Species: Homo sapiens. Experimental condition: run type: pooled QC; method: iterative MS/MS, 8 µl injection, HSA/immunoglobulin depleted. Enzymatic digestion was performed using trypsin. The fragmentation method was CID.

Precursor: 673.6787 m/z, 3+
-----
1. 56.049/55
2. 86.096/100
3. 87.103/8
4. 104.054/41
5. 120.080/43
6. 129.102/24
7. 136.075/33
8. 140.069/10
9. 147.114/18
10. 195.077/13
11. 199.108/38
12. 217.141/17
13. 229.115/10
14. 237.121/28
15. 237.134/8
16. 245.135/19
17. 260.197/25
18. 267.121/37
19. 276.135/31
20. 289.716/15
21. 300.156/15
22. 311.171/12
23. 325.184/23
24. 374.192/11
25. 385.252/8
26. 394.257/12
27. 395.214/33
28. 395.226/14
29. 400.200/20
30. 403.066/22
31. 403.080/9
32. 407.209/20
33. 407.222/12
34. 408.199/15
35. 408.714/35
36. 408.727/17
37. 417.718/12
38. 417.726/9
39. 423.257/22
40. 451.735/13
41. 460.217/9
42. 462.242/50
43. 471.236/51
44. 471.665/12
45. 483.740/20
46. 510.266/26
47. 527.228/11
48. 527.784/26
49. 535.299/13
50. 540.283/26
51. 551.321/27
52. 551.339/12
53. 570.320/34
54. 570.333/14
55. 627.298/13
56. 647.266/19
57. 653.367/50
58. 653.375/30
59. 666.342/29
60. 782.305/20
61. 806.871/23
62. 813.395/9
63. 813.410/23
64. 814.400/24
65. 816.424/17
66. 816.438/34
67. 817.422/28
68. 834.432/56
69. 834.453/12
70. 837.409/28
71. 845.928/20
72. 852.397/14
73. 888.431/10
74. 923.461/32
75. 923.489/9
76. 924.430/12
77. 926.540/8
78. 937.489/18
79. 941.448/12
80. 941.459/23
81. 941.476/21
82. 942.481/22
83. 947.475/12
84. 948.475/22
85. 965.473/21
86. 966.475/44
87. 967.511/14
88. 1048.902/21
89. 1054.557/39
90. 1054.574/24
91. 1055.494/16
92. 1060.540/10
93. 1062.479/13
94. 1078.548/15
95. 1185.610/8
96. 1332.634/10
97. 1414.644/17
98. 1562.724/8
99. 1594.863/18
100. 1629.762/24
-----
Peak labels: 147.114 y1 +K; 260.197 y2 +I; 423.257 y3 +Y; 551.321 y4 +Q; 666.342 y5 +D; 813.410 y6 +F; 407.209 y6²⁺; 941.476 y7 +Q; 471.236 y7²⁺; 1054.557 y8 +I; 527.784 y8²⁺; 1185.610 y9 +M; 845.928 y13²⁺; 570.320 b5; 834.432 b7 +TY; 965.473 b8 +M; 1078.548 b9 +I; 129.102 y1-H2O; 923.461 y7-H2O; 924.430 y7-NH3; 462.242 y7-H2O²⁺; 837.409 y13-NH3²⁺; 311.171 b3-H2O; 653.367 b6-H2O; 816.424 b7-H2O; 817.422 b7-NH3; 947.475 b8-H2O; 1060.540 b9-H2O; 276.135 QF internal; 86.096 Imm-L/I; 104.054 Imm-M; 120.080 Imm-F; 136.075 Imm-Y; 942.481 y7 M+1
Possible sequences:
  LSQLQTYMIQFDQYIK | 99%
Chemical formula: C93H143N21O27S
Calculated mass: 2018.0183 Da
Error: -2.0 ppm
Backbone bonds with an ion: 11 of 15
Precursor neutral mass: 2018.014 Da
Order not fixed by the main ion series: L1-Q3, L4-Q5, T6-Y7